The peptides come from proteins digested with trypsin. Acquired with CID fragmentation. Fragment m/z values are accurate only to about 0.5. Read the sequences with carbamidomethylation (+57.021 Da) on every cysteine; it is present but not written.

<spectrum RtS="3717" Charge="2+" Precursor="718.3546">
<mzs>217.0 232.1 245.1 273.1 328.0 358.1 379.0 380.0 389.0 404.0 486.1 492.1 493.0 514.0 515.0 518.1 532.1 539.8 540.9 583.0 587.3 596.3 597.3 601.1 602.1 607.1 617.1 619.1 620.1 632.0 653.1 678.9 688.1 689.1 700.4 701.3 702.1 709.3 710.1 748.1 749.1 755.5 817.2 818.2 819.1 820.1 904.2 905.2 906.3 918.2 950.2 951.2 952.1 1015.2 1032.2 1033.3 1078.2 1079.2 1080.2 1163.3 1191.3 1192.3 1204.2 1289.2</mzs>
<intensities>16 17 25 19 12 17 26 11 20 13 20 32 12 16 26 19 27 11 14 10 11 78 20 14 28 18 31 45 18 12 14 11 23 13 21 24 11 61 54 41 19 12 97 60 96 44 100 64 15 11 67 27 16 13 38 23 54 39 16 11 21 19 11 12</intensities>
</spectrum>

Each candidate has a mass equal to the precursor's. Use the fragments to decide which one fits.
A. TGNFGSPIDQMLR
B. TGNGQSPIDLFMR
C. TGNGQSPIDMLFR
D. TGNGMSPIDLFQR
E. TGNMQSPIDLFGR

The peptide is TGNMQSPIDLFGR (E). Per candidate, the matched b and y ions number 2 for A, 3 for B, 3 for C, 2 for D and 13 for E.

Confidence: 99%
Matched peaks: 232.1 (y2) | 245.1 (a3) | 379.0 (y3) | 404.0 (b4) | 492.1 (y4) | 493.0 (y4 iso1) | 514.0 (b5-H2O) | 515.0 (b5-NH3) | 532.1 (b5) | 601.1 (b6-H2O) | 602.1 (b6-NH3) | 607.1 (y5) | 619.1 (b6) | 620.1 (b6 iso1) | 688.1 (a7) | 709.3 (precursor-H2O^2) | 817.2 (y7) | 818.2 (y7 iso1) | 904.2 (y8) | 905.2 (y8 iso1) | 1032.2 (y9) | 1033.3 (y9 iso1) | 1163.3 (y10) | 1204.2 (b11)